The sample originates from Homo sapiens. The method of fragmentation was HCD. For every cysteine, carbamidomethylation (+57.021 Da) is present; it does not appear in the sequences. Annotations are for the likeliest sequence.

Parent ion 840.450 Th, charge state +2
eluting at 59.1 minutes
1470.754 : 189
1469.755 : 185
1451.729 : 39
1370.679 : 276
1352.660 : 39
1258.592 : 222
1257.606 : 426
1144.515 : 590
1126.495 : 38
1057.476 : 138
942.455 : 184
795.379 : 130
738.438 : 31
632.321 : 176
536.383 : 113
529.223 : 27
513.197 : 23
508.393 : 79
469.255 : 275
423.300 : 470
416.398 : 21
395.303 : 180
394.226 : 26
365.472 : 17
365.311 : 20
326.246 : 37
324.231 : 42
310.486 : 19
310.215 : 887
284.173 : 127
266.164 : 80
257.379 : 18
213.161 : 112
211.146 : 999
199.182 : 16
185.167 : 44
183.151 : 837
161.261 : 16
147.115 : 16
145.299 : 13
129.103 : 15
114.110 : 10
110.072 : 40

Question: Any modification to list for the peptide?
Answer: No, none to report.

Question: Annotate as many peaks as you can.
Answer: {"147.115": "y1 +K", "284.173": "y2 +H", "469.255": "y4 +GQ", "632.321": "y5 +Y", "795.379": "y6 +Y", "942.455": "y7 +F", "1057.476": "y8 +D", "1144.515": "y9 +S", "1257.606": "y10 +L", "1370.679": "y11 +L", "1469.755": "y12 +V", "211.146": "b2 +PI", "310.215": "b3 +V", "423.300": "b4 +L", "536.383": "b5 +L", "738.438": "b7 +SD", "129.103": "y1-H2O", "266.164": "y2-H2O", "394.226": "y3-H2O", "1126.495": "y9-H2O", "1352.660": "y11-H2O", "1451.729": "y12-H2O", "183.151": "a2", "395.303": "a4", "508.393": "a5", "185.167": "internal-IV-CO", "213.161": "internal-IV", "326.246": "internal-IVL", "110.072": "H immonium", "1470.754": "y12 isotope"}

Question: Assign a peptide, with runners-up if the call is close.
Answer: PIVLLSDFYYGQHK
Probability correct: 99%

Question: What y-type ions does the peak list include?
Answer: y1, y2, y4, y5, y6, y7, y8, y9, y10, y11 and y12.